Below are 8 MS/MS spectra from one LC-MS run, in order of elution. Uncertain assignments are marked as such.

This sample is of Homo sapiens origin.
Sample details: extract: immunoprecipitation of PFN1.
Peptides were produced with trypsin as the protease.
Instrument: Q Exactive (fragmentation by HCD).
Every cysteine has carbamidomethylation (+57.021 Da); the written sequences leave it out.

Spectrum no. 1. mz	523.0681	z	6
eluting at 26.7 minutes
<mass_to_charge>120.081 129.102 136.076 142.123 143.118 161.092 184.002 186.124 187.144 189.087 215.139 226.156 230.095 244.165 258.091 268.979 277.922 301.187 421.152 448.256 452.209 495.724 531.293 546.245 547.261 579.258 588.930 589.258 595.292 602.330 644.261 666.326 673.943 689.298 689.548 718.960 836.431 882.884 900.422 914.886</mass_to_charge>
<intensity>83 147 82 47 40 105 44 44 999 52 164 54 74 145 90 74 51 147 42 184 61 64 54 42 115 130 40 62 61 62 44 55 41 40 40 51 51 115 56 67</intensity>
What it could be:
* TLTSGGHAEHEGKPYCNHPCYAAM(+15.99)FGPK: 90%
Calculated monoisotopic mass: 3132.3640 Da
Assignments: 120.08 is immonium F | 129.10 is y1-H2O | 136.08 is immonium Y | 161.09 is int TS-CO | 186.12 is int GK | 187.14 is a2 | 189.09 is int TS | 215.14 is b2 | 226.16 is y2-H2O | 230.10 is int PC-CO | 244.17 is y2 | 258.09 is int PC | 301.19 is y3 | 421.15 is int PYC | 448.26 is y4 | 531.29 is y5-CH4SO | 547.26 is y10-CH4SO++ | 579.26 is y10++ | 589.26 is b12++ | 595.29 is y5 | 602.33 is y6-CH4SO | 666.33 is y6 | 836.43 is y8-CH4SO | 882.88 is y15-CH4SO++ | 900.42 is y8 | 914.89 is y15++

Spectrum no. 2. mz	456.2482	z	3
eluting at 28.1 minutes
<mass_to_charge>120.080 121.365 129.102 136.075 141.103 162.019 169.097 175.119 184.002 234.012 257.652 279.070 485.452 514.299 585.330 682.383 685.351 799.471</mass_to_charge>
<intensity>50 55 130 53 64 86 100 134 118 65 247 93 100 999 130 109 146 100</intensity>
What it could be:
* RSSRHQTLPER: 30%
Assignments: 175.12 is y1 | 257.65 is y4++ | 514.30 is y4

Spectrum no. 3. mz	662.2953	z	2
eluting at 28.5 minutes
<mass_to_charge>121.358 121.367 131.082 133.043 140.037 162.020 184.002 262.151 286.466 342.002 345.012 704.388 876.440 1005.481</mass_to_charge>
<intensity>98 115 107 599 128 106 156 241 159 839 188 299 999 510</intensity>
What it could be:
* SACEGDSELLSR: 90%
Calculated monoisotopic mass: 1322.5772 Da
Assignments: 131.08 is a2 | 133.04 is immonium C(cam) | 262.15 is y2 | 704.39 is y6 | 876.44 is y8 | 1005.48 is y9

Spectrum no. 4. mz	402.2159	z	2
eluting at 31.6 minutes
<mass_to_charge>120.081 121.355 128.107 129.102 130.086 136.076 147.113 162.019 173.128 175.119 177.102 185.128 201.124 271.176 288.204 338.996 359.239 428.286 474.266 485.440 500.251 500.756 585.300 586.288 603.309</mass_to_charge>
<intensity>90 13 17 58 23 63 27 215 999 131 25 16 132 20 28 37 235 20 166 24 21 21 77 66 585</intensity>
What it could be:
* SLEDALR: 95%
Calculated monoisotopic mass: 802.4185 Da
Assignments: 173.13 is a2 | 175.12 is y1 | 185.13 is int AL | 201.12 is b2 | 271.18 is y2-NH3 | 288.20 is y2 | 359.24 is y3 | 474.27 is y4 | 585.30 is y5-H2O | 586.29 is y5-NH3 | 603.31 is y5

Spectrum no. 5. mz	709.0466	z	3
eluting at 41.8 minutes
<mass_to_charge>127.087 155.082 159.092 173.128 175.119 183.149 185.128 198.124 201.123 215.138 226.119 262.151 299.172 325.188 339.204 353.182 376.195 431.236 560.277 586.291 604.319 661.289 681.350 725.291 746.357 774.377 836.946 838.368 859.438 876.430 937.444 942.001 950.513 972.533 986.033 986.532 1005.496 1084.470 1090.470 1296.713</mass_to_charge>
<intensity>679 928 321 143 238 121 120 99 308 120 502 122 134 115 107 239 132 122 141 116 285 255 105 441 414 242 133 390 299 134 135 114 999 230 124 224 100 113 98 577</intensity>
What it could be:
* GPAPLQQHPQVLLWEQQR: 99%
Calculated monoisotopic mass: 2124.1229 Da
Assignments: 127.09 is a2 | 155.08 is b2 | 159.09 is immonium W | 175.12 is y1 | 198.12 is a3 | 226.12 is b3 | 325.19 is int PQV | 339.20 is int PLQ | 431.24 is y3 | 560.28 is y4 | 604.32 is int PLQQH | 746.36 is y5 | 859.44 is y6 | 942.00 is y15-NH3++ | 950.51 is y15++ | 972.53 is y7 | 986.03 is y16++ | 986.53 is y16++ 13C | 1296.71 is y10
Likely co-fragmented peptide: ELQSQISDTSVVLSM(+15.99)DNSR (3+), giving 262.15 is y2 | 376.20 is y3 | 725.29 is y6 | 838.37 is y7 | 937.44 is y8

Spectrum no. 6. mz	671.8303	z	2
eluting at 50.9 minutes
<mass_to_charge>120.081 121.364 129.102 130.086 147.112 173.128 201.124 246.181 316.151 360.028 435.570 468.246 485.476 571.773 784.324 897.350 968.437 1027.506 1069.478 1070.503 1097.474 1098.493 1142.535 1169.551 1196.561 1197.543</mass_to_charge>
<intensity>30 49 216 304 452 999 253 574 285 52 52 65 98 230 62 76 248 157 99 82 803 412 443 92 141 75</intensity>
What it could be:
* LSCSDIHFHVK: 35%
Assignments: 120.08 is immonium F | 129.10 is y1-H2O | 130.09 is y1-NH3 | 147.11 is y1 | 173.13 is a2 | 201.12 is b2 | 246.18 is y2 | 316.15 is int SDI | 571.77 is y9++ | 1097.47 is b9 | 1142.54 is y9 | 1196.56 is b10

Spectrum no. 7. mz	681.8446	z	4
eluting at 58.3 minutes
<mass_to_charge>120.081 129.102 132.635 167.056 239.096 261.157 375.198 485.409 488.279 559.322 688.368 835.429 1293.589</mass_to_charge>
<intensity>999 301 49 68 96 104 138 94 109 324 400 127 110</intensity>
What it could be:
* EGFLKGEDGEMVKLENLFEALNNK: 90%
Calculated monoisotopic mass: 2723.3476 Da
Assignments: 120.08 is immonium F | 129.10 is y1-H2O | 261.16 is y2 | 375.20 is y3 | 488.28 is y4 | 559.32 is y5 | 688.37 is y6 | 835.43 is y7

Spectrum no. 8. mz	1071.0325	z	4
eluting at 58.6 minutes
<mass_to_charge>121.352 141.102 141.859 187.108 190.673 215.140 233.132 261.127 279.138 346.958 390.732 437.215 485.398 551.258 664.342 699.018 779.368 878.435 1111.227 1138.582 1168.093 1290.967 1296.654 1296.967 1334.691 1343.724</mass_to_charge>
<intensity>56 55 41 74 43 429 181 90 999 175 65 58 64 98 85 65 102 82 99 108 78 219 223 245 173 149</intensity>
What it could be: no confident match